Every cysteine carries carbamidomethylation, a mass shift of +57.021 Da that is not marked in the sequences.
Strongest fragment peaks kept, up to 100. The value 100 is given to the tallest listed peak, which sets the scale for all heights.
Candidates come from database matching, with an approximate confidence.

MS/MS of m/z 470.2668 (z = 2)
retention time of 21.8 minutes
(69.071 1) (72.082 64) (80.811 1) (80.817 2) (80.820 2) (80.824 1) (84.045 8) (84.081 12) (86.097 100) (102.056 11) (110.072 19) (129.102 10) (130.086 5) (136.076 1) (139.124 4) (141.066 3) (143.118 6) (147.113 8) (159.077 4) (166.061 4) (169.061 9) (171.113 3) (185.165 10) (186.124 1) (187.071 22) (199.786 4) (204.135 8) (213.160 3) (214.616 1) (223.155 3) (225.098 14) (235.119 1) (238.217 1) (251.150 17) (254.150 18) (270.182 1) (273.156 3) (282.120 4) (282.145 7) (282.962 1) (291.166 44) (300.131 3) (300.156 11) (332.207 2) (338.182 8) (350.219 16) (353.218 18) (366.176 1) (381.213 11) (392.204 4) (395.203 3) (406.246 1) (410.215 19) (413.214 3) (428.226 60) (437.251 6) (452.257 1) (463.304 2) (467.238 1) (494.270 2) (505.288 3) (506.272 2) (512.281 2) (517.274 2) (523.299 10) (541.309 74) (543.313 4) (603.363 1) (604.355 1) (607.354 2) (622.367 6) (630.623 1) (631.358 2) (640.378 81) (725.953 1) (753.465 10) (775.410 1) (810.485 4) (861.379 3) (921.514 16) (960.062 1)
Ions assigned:
86.10	L/I immonium
640.38	y6
541.31	y5
72.08	V immonium
428.23	y4
291.17	y3
187.07	b2
110.07	H immonium
410.22	y4-H2O
251.15	int(LH)
350.22	int(VLH)
225.10	int(HS)
84.08	K-NH3 immonium
381.21	b4-H2O
300.16	b3
102.06	a1
185.17	int(IV-CO)
753.47	y7
129.10	y1-H2O
523.30	y5-H2O
169.06	b2-H2O
84.05	E-H2O immonium
147.11	y1
338.18	int(LHS)
204.14	y2
282.15	b3-H2O
622.37	y6-H2O
143.12	int(GI-CO)
437.25	int(VLHS)
130.09	y1-NH3
810.49	y8
282.12	int(HSG)
159.08	a2
213.16	int(IV)
395.20	int(LHSG)
171.11	int(GI)
223.16	int(LH-CO)
273.16	y3-H2O
631.36	b6-H2O
463.30	int(IVLH)
270.18	int(GIV)
214.62	y4++
775.41	b8-H2O
186.12	y2-H2O
Best match: EGIVLHSGK
Reliability: 0.99
Other contenders: none close
Modified residues: none; Monoisotopic mass: 938.5185 Da; Mass error: +0.5 ppm; Intensity explained: 86%; Backbone bonds with an ion: 8 of 8; Measured neutral mass: 938.519 Da; Stretches of unproven order: none

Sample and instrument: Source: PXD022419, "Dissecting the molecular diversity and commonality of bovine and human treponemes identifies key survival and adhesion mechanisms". Recorded for this sample: organism: Treponema phagedenis; material: cell pellet. Enzyme: trypsin. The instrument was Q Exactive.